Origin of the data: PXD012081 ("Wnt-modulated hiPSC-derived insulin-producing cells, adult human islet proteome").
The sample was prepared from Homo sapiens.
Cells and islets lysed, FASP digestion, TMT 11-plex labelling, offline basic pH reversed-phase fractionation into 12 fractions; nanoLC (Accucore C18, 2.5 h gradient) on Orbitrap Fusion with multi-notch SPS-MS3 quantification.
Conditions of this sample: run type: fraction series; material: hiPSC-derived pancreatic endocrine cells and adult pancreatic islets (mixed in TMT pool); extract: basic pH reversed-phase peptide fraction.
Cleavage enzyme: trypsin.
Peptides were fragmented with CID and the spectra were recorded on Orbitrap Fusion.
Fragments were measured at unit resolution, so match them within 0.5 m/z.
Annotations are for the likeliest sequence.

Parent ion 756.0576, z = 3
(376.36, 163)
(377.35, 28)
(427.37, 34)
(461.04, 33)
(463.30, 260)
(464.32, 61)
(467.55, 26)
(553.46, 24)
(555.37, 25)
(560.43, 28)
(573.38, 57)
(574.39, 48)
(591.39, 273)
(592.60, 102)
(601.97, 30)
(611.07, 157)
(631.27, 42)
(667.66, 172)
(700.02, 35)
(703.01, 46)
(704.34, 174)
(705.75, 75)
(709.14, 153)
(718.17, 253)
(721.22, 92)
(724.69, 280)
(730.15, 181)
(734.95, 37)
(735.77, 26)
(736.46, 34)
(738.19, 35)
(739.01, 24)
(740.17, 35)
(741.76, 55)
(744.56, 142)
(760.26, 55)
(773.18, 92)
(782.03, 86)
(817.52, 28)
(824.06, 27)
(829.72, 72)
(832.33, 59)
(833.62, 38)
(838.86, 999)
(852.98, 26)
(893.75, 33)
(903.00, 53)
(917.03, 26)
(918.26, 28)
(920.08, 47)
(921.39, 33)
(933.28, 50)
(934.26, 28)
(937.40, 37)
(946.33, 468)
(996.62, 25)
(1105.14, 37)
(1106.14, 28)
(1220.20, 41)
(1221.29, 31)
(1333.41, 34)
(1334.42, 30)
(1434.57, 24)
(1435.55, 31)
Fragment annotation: 376.36 y1 | 463.30 y2 | 591.39 y3 | 704.34 y4 | 832.33 y5 | 560.43 b3 | 631.27 b4 | 760.26 b5 | 611.07 b9²⁺ | 1333.41 b10 | 667.66 b10²⁺ | 1434.57 b11 | 718.17 b11²⁺ | 782.03 b12²⁺ | 838.86 b13²⁺ | 946.33 b15²⁺ | 377.35 y1+i | 464.32 y2+i | 1334.42 b10+i
Top candidate: (+229.16)-GLC(+57.02)AEC(+57.02)GQDLTQLQSK(+229.16) (prob. 99%)
Monoisotopic mass: 2265.1499 Da | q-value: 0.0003 | Neutral mass: 2265.151 Da | Residues the ladder does not order: G1-C3, C6-D9